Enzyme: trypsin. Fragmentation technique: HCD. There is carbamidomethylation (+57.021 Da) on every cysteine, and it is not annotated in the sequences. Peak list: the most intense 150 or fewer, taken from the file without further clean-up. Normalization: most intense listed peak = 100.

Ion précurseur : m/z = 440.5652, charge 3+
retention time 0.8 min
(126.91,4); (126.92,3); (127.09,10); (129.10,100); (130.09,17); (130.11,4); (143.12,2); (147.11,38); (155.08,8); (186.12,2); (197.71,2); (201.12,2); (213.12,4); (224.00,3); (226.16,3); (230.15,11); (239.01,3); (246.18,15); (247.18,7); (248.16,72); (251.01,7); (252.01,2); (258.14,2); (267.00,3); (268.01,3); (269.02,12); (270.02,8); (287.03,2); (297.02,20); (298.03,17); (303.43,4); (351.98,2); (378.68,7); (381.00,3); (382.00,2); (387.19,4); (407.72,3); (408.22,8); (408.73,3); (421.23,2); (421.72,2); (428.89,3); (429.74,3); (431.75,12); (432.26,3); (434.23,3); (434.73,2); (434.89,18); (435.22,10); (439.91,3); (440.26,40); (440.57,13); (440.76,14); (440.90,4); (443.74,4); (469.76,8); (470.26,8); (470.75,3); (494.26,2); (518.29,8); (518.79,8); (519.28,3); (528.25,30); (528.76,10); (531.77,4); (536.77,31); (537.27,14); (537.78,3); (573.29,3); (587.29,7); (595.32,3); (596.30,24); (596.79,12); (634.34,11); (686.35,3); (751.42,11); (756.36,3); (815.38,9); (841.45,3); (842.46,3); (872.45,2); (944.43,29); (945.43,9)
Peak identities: y1-H2O = 129.10 | y2 = 248.16 | y1 = 147.11 | b9++ = 536.77 | b9-NH3++ = 528.25 | y10++ = 596.30 | precursor-NH3+++ = 434.89 | y1-NH3 = 130.09 | b9++ isotope = 537.27 | precursor+++ = 440.57 | y10++ isotope = 596.79 | a2 = 230.15 | b9-NH3++ isotope = 528.76 | precursor-NH3+++ isotope = 435.22 | b8-H2O++ = 470.26 | b10++ = 587.29 | b6-NH3++ = 378.68 | b7++ = 443.74 | y9++ = 531.77 | precursor+++ isotope = 440.90 | b3 = 387.19 | y1-H2O isotope = 130.11 | b9++ 2nd isotope = 537.78 | b6-NH3 = 756.36 | y4 = 434.23 | b2 = 258.14
ID: KEERETIADTK (prob. 99%)
Mods: none | Molecular formula: C54H94N16O22 | Mass error: +0.7 ppm | Matched intensity: 55% | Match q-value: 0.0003